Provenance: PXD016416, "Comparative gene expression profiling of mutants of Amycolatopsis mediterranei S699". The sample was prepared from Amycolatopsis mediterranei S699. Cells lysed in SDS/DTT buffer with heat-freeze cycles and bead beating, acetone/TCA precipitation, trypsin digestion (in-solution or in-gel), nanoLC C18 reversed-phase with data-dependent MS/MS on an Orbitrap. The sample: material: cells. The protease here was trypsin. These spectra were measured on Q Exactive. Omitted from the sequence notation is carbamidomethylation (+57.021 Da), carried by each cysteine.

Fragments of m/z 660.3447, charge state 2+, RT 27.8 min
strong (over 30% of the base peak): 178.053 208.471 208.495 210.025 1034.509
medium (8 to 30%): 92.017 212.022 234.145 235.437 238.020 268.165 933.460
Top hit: ATLTNDTQAAVSK (0.90)
PTMs: none; Molecular formula: C54H94N16O22; Calculated mass: 1318.6729 Da; Mass error: +1.5 ppm; Intensity explained: 23%; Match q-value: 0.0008; Protein match: Iron-sulfur cluster carrier protein (RAM_05445, A0A9R0U6G4); Species: Amycolatopsis mediterranei; Observed mass: 1318.675 Da; Residues whose order the peaks leave open: A1-L3, N5-V11, S12-K13
Fragment annotation:
mz,ion
234.145,y2
933.460,y9
1034.509,y10
268.165,b3-H2O